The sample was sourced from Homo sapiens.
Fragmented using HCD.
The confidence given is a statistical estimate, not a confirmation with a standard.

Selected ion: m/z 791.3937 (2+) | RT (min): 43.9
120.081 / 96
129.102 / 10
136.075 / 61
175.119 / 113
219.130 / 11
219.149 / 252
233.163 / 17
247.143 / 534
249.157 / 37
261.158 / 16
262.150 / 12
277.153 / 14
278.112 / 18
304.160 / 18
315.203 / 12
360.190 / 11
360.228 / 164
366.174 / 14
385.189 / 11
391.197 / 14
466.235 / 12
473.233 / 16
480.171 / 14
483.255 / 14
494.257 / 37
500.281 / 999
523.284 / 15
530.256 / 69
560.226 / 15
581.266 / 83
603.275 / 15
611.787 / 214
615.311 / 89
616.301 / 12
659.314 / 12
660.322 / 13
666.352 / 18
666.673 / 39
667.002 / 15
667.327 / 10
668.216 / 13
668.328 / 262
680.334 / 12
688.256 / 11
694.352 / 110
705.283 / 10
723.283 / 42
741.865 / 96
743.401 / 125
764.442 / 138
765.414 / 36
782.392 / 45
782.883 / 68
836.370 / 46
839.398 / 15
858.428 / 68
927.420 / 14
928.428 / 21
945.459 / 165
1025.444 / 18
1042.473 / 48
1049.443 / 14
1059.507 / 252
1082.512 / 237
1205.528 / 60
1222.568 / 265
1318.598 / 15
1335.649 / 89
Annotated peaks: 120.081 (imm F) | 136.075 (imm Y) | 175.119 (y1+) | 219.149 (a2+) | 233.163 (internal FI-CO) | 247.143 (b2+) | 249.157 (internal IY-CO) | 261.158 (internal FI) | 277.153 (internal IY) | 278.112 (internal YN) | 304.160 (y2+) | 360.228 (b3+) | 391.197 (internal IYN) | 473.233 (y8++) | 480.171 (internal YNSD) | 483.255 (y4-NH3+) | 500.281 (y4+) | 523.284 (b4+) | 530.256 (y9++) | 603.275 (y10-NH3++) | 611.787 (y10++) | 615.311 (y5+) | 668.328 (y11++) | 741.865 (y12++) | 743.401 (y6+) | 782.392 (p-H2O++) | 782.883 (p-NH3++) | 839.398 (b7+) | 858.428 (y7+) | 928.428 (y8-NH3+) | 945.459 (y8+) | 1042.473 (y9-NH3+) | 1059.507 (y9+) | 1082.512 (b9+) | 1205.528 (y10-NH3+) | 1222.568 (y10+) | 1335.649 (y11+)
Suggested sequence: VFIYNSDKDPVER
Confidence: 90%
Not ruled out: none in contention
Mods: none
Theoretical neutral mass: 1580.7835 Da
Mass error: -6.7 ppm
Cleavages seen: 11 of 12
Source protein: Kinesin-like protein KIF1B (KIF1B, O60333)
Species: Homo sapiens
Order not shown by the fragments: P10-V11